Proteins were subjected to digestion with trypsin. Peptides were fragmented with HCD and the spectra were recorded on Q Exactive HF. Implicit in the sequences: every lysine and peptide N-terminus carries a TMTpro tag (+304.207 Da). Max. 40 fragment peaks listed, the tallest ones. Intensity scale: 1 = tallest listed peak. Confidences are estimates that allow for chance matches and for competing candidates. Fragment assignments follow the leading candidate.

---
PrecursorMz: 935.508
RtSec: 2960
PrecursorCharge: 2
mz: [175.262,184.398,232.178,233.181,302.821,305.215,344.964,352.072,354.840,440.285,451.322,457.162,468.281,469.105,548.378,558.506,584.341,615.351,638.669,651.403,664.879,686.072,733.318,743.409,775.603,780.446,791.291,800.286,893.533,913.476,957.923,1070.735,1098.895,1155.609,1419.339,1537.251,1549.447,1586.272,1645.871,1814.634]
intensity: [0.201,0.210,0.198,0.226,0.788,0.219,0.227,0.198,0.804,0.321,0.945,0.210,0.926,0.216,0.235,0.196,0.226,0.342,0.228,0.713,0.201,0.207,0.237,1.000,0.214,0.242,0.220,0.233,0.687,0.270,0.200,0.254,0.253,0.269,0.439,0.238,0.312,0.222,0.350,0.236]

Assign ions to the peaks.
{"tag ion": 305.22, "a1": 440.29, "y1": 451.32, "b1": 468.28, "b2": 615.35, "y3": 651.40, "b3": 743.41, "y4": 780.45, "y5": 893.53, "b5-CH4SO": 913.48, "b7-CH4SO": 1155.61}

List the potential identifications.
YFQM[+15.9949]SLEAEK [0.99]

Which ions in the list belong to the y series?
y1, y3, y4 and y5.

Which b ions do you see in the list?
b1, b2 and b3.